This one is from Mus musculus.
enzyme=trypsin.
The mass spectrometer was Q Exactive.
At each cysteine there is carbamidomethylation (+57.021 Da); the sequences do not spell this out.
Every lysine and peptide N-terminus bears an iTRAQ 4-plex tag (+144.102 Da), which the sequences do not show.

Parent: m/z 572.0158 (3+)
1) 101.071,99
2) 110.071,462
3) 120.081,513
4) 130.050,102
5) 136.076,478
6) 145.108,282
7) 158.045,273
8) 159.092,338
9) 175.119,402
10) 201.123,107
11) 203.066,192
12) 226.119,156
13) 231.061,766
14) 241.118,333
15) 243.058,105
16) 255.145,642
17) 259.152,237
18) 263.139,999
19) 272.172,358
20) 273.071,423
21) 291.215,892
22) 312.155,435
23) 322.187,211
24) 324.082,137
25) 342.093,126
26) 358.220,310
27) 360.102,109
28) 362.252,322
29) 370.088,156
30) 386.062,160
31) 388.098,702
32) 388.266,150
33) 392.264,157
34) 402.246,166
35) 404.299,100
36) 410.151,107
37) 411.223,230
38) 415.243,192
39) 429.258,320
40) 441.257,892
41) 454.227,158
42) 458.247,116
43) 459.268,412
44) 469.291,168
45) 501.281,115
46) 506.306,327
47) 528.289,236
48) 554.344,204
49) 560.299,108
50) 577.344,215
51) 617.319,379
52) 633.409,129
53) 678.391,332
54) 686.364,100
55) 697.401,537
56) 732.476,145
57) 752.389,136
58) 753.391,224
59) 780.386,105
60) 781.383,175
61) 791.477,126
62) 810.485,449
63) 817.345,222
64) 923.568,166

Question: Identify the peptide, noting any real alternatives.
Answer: VPQLDLLITASQK
Conf.: very strong

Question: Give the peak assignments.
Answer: 101.07 [Imm-Q], 145.11 [tag ion], 291.22 [y1], 402.25 [y2-NH3], 469.29 [b3], 506.31 [y3], 577.34 [y4], 678.39 [y5], 697.40 [b5], 791.48 [y6], 810.49 [b6], 923.57 [b7]

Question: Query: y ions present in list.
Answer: y1, y3, y4, y5 and y6.